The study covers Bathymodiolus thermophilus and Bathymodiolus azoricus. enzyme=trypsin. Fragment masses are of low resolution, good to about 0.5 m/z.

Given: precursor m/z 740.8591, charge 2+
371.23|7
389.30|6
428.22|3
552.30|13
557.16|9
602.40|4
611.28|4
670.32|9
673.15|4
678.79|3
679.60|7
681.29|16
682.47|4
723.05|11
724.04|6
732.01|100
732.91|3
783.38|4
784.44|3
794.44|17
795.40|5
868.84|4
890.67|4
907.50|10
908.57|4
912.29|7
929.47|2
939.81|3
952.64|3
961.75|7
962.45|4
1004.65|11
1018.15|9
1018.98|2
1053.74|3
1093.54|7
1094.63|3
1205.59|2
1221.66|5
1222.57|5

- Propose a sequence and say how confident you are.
  - QMQGELLEYGNAK: confident, 99%

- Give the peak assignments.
  389.30 (y4), 428.22 (b4-NH3), 552.30 (y5), 557.16 (b5-NH3), 611.28 (y11(2+)), 670.32 (b6-NH3), 681.29 (y6), 682.47 (y6+i), 732.01 (p-H2O(2+)), 783.38 (b7-NH3), 784.44 (b7-NH3+i), 794.44 (y7), 795.40 (y7+i), 907.50 (y8), 908.57 (y8+i), 929.47 (b8), 1093.54 (y10), 1094.63 (y10+i), 1221.66 (y11), 1222.57 (y11+i)